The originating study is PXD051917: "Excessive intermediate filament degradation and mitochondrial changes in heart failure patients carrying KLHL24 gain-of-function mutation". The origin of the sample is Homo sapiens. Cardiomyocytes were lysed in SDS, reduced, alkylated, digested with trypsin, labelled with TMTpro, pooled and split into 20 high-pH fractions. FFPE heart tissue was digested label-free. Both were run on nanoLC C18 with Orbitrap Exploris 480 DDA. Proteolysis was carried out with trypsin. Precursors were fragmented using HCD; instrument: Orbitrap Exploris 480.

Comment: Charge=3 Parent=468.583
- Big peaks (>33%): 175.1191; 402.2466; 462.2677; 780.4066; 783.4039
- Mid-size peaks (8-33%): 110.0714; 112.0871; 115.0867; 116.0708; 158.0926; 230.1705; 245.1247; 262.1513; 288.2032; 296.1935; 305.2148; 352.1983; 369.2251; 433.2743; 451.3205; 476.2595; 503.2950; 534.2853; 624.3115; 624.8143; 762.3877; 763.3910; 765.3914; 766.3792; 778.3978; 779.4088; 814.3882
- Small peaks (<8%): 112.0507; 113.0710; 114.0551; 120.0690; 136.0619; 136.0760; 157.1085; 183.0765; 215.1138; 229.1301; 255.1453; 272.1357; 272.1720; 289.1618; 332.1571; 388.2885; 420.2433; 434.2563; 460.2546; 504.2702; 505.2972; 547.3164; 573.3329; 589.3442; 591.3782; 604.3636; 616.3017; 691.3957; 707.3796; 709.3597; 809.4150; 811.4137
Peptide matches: {"(tmtpro)-ERPSTC(cam)PPR": "99%"}
Modified residues: a TMTpro tag on the N-terminus and carbamidomethylation on C6 | Elemental formula: C52[13C]7H99N17[15N]2O18S | Calculated monoisotopic mass: 1402.7312 Da | Explained intensity: 28% | Bond coverage: 5 of 8 | Species: Homo sapiens | Order not fixed by the main ion series: P3-C6
Ions assigned: 175.1191 y1, 158.0926 y1-NH3, 112.0871 immonium R-NH3, 814.3882 y7, 305.2148 whole tag, 352.1983 y3-NH3, 369.2251 y3, 272.1357 y7³⁺, 434.2563 b1, 157.1085 y1-H2O, 255.1453 y2-NH3, 573.3329 b2-NH3, 272.1720 y2